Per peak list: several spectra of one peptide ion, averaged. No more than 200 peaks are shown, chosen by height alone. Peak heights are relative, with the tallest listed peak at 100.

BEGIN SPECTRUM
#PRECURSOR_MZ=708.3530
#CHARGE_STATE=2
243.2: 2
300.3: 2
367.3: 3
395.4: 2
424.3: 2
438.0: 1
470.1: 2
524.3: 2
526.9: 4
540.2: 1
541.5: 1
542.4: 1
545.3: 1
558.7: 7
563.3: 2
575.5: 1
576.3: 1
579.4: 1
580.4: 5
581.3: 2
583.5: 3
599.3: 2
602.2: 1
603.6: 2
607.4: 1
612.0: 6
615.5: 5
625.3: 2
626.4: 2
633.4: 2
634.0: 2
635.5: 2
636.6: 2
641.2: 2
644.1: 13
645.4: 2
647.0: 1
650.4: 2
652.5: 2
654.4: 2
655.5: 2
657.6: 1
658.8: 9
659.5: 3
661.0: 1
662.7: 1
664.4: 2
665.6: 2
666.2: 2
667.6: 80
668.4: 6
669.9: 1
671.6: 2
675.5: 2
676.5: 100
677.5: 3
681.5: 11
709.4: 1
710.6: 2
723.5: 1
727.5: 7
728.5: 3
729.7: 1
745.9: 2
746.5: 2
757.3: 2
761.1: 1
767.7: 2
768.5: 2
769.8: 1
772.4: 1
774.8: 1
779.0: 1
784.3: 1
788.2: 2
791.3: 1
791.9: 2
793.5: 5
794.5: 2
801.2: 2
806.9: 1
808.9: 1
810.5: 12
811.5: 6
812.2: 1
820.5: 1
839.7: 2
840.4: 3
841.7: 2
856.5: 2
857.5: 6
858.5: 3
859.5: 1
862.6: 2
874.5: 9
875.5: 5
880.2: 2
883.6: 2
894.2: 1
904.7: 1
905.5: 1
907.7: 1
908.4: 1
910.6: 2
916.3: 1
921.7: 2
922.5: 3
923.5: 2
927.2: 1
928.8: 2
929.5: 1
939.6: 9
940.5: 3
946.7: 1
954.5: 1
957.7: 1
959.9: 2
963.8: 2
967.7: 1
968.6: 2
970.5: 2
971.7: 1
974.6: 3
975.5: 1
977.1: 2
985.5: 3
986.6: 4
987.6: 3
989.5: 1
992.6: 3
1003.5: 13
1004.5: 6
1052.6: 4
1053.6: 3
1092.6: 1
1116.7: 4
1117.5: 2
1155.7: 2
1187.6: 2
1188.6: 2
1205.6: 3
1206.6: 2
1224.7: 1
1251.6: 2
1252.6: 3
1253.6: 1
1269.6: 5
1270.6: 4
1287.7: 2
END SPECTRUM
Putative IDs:
1) EGLLEM[Oxidation]FRYNK, confident
Mods: oxidation on M6
Elemental formula: C63H98N16O19S
Protein match: Threonine--tRNA ligase, cytoplasmic (ths1, P87144)
Position in protein: 191-201
Protein's organism: Schizosaccharomyces pombe
Assignments: 580.4 is y4, 727.5 is y5, 874.5 is y6, 1003.5 is y7, 1116.7 is y8, 644.1 is y10^2, 300.3 is b3, 992.6 is b8, 1155.7 is b9, 563.3 is y4-NH3, 856.5 is y6-H2O, 857.5 is y6-NH3, 985.5 is y7-H2O, 986.6 is y7-NH3, 395.4 is b4-H2O, 974.6 is b8-H2O, 1251.6 is b10-H2O, 1252.6 is b10-NH3, 581.3 is y4 M+1, 728.5 is y5 M+1, 858.5 is y6-NH3 M+1, 875.5 is y6 M+1, 987.6 is y7-NH3 M+1, 1004.5 is y7 M+1, 1117.5 is y8 M+1, 1253.6 is b10-NH3 M+1

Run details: This sample is of Schizosaccharomyces pombe origin. Fragmented using CID. Expect fragment mass errors of up to 0.5 m/z.